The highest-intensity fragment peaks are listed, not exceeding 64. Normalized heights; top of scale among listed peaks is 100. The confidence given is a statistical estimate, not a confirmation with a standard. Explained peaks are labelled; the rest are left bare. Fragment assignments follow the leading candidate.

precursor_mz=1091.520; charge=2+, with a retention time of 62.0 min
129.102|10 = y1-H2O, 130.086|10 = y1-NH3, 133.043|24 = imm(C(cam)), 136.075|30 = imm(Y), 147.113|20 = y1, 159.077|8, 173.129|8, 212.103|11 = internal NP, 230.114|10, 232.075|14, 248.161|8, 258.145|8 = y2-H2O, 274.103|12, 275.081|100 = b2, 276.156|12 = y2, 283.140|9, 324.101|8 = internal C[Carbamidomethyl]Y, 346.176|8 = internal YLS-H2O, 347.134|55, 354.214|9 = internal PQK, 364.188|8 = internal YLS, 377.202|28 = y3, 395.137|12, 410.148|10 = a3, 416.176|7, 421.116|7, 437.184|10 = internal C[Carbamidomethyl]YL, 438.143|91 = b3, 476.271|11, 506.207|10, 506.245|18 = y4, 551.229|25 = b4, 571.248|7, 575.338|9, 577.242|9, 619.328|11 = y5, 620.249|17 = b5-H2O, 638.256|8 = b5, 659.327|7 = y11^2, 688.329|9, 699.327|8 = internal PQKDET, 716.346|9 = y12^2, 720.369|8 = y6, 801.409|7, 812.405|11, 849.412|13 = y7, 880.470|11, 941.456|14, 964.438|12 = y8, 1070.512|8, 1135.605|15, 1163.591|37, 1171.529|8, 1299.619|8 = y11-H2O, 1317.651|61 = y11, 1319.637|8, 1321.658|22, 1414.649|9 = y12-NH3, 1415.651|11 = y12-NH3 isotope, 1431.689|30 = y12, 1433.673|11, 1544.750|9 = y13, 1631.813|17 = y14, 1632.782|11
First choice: [Carbamyl]-AC[Carbamidomethyl]YLSINPQKDETLETEK - almost certain, 99%
Calculated monoisotopic mass: 2181.0260 Da | Cleavages seen: 14 of 17 | Protein match: Alpha-centractin (ACTR1A, P61163) | Residues: 221-238 | Neutral mass: 2181.025 Da | Residues the ladder does not order: A1-C2, P8-K10

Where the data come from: Sample: Homo sapiens. Experimental condition: clinical group: histologically normal; time: adult; material: retina; extract: basic reversed-phase peptide fractionation; method: basic reversed-phase fractionation, LTQ Orbitrap Elite; fraction: 05. Proteins were cut into peptides with trypsin. Fragmentation = HCD.